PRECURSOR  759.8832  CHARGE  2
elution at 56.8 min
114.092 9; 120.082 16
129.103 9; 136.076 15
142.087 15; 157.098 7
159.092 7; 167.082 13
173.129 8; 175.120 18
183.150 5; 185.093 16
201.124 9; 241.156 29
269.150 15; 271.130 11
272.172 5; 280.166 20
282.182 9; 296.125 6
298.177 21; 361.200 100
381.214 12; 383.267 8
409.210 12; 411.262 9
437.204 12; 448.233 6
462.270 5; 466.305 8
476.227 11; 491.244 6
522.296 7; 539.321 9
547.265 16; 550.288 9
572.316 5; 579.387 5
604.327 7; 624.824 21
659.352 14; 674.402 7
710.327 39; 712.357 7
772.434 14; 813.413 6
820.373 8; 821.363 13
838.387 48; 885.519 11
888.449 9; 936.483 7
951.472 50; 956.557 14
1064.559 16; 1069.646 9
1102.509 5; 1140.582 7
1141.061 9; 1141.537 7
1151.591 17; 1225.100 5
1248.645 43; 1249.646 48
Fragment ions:
- y1, 175.120
- y2, 361.200
- y3, 476.227
- y4, 547.265
- y5, 710.327
- y6, 838.387
- y7, 951.472
- y8, 1064.559
- y9, 1151.591
- y10, 1248.645
- y10 2+, 624.824
- b1, 142.087
- b2, 271.130
- y6-H2O, 820.373
- y6-NH3, 821.363
- b4-H2O, 437.204
- b5-H2O, 550.288
- b10-NH3, 1141.537
- a1, 114.092
- internal-PS-CO, 157.098
- internal-PS-H2O, 167.082
- internal-SL-CO, 173.129
- internal-PS, 185.093
- internal-SL, 201.124
- internal-PSL-H2O, 280.166
- internal-PSL, 298.177
- internal-PSLL, 411.262
- internal-PSLLQ, 539.321
- Imm-Y, 136.076
- Imm-W, 159.092
- y10 iso1, 1249.646
Proposed peptide: (ac)-VEPSLLQYADWR
Posterior probability: 0.99
Precursor mass error: +0.3 ppm
Measured neutral mass: 1517.752 Da
Residues whose order the peaks leave open: none

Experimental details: Sample species: Homo sapiens. Proteins were digested with trypsin. The peptide ions were fragmented by HCD.